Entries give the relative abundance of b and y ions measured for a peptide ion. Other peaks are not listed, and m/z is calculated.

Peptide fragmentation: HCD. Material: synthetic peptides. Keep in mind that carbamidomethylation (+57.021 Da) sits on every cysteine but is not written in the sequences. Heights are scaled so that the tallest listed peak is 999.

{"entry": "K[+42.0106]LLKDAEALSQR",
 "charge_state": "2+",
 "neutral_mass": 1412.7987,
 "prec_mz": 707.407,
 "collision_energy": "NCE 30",
 "mzs": [175.119,284.197,303.178,390.210,397.281,503.294,509.270,525.376,565.812,574.331,622.354,640.403,703.373,711.440,774.410,840.483,889.437,911.520,1017.532,1024.604,1111.636,1130.616,1239.694,1243.700],
 "intensities": [100,729,40,160,400,110,180,30,410,270,190,170,190,60,460,90,999,60,819,80,20,739,20,70],
 "assignment": ["y1","b2","y2","y3","b3","y4","y9++","b4","y10++","y5","y11++","b5","y6","b6","y7","b7","y8","b8","y9","b9","b10","y10","b11","y11"]}

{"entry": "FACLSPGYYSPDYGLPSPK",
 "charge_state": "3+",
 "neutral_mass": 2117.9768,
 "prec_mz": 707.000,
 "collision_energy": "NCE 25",
 "mzs": [147.113,219.113,244.166,379.143,428.250,487.253,492.228,579.260,598.356,612.301,733.334,761.419,770.870,814.386,870.928,876.446,896.397,973.499,1059.460,1060.531,1146.492,1223.594],
 "intensities": [100,230,120,360,120,649,160,180,130,60,290,140,380,180,60,120,639,999,160,370,140,110],
 "assignment": ["y1","b2","y2","b3","y4","y9++","b4","b5","y6","y11++","b7","y7","y14++","y15++","y16++","y8","b8","y9","b9","y10","b10","y11"]}

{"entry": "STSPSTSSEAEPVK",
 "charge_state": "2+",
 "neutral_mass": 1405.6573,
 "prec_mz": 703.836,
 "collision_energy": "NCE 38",
 "mzs": [147.113,189.087,246.181,276.119,343.234,373.172,460.204,472.277,543.314,561.251,566.280,609.796,672.356,759.388,846.420,947.468,1034.500,1131.553,1218.585],
 "intensities": [240,150,70,10,999,60,30,110,200,10,200,20,90,250,380,380,509,300,80],
 "assignment": ["y1","b2","y2","b3","y3","b4","b5","y4","y5","b6","y11++","y12++","y6","y7","y8","y9","y10","y11","y12"]}

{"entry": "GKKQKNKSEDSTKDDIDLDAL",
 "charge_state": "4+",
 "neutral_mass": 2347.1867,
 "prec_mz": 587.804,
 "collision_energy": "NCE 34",
 "mzs": [132.102,186.124,203.139,314.219,318.166,406.759,442.277,450.275,514.796,525.609,563.952,570.372,572.309,601.646,615.826,639.989,666.349,677.683,716.026,730.397,774.388,787.910,812.510,845.424,901.966,959.479,1017.510,1073.535,1143.612],
 "intensities": [999,250,430,40,30,120,90,70,100,30,220,20,130,110,30,529,80,70,180,70,30,90,40,230,90,200,60,60,30],
 "assignment": ["y1","b2","y2","b3","y3","b7++","b4","b8++","b9++","b14+++","b15+++","b5","b10++","b16+++","b11++","b17+++","b12++","b18+++","b19+++","b13++","y7","b14++","b7","b15++","b16++","b17++","y9","b19++","b10"]}